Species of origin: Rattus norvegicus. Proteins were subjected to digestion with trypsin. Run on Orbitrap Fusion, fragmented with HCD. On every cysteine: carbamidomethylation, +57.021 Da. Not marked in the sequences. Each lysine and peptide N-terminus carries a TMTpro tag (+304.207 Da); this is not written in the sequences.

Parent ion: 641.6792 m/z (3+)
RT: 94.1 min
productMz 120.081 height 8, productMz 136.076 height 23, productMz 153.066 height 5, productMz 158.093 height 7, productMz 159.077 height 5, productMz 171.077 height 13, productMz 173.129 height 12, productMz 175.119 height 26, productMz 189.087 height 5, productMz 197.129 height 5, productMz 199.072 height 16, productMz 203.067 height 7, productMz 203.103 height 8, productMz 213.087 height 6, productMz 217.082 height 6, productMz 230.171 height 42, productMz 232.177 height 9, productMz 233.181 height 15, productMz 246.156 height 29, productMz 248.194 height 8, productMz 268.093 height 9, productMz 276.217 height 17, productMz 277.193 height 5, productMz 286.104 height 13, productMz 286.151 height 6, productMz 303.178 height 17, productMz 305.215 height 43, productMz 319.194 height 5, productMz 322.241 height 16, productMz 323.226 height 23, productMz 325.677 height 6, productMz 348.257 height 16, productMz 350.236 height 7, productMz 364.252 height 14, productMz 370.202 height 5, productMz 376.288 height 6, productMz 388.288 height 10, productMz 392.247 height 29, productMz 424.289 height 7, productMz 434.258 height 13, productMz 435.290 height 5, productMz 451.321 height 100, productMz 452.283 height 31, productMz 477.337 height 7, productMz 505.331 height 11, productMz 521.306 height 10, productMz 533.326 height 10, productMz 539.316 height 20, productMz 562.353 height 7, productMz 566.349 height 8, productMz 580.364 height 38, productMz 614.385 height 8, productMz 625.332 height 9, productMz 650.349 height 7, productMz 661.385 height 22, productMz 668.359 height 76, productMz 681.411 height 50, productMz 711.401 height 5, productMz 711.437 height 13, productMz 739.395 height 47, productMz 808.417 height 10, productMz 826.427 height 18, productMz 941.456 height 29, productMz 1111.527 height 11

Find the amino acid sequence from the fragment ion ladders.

A precursor at m/z 641.6792 with charge 3+ means a neutral mass of 1922.016 Da.

y ladder (C-terminus first), start = water + proton (19.018):
y1 451.321: +432.303 = K(+304.21)
y2 580.364: +129.043 = E
y3 681.411: +101.047 = T
How far from the last y ion to MH+? 1241.61 = an unassigned stretch

Here is the b series, read from the N-terminus and starting from a proton (1.007):
b1 452.283: +451.276 = F with the terminal +304.21
b2 539.316: +87.033 = S
b3 668.359: +129.043 = E
b4 739.395: +71.036 = A
b5 826.427: +87.032 = S
b6 941.456: +115.029 = D

Between the cleavages of b 941.456 and y 681.411, by the precursor mass: 301.16 = an unassigned stretch

Partial sequence: FSEASD[gap 301.16]TEK.

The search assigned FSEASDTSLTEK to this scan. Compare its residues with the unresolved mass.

301.16 = TSL (calculated 301.164)
Calculated mass 1922.013 Da; observed 1922.016 Da.

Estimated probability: 99%
Explained peaks: immonium F at 120.081 | internal AS at 159.077 | internal TS-H2O at 171.077 | internal TS at 189.087 | internal SE-H2O at 199.072 | internal SD at 203.067 | internal SE at 217.082 | tag ion at 305.215 | a1 at 424.289 | y1 at 451.321 | b1 at 452.283 | b2-H2O at 521.306 | b2 at 539.316 | y2-H2O at 562.353 | y2 at 580.364 | b3-H2O at 650.349 | b3 at 668.359 | y3 at 681.411 | a4 at 711.401 | b4 at 739.395 | b5-H2O at 808.417 | b5 at 826.427 | b6 at 941.456 | b8-H2O at 1111.527